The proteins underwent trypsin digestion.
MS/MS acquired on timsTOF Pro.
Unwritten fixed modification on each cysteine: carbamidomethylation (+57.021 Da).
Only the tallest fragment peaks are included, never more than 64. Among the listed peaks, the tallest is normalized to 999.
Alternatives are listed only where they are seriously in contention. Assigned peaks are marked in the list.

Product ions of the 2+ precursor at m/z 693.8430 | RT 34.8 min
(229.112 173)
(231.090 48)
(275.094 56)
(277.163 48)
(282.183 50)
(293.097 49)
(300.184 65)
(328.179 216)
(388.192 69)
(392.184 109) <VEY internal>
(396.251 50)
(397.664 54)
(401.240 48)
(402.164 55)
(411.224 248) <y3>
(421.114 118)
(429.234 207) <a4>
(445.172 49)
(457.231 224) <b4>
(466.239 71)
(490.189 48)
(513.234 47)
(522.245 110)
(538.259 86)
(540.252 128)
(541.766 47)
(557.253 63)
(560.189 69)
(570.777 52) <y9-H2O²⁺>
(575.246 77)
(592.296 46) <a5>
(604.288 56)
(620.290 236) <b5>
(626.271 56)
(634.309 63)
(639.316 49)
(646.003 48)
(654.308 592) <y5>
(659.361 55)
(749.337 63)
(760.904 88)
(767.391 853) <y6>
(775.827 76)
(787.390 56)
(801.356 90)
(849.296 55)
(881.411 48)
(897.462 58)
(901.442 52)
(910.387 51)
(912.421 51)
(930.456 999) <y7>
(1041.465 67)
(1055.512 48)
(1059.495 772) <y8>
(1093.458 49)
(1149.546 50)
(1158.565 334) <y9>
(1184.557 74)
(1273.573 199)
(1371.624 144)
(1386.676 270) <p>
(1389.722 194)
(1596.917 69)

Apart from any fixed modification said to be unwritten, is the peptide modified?
None.

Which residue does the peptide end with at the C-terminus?
K, lysine.

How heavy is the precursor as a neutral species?
Neutral mass = 2 × (m/z − 1.00728) = 1385.671 Da.

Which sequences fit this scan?
LDVEYLNETYK
Reliability: very high, 99%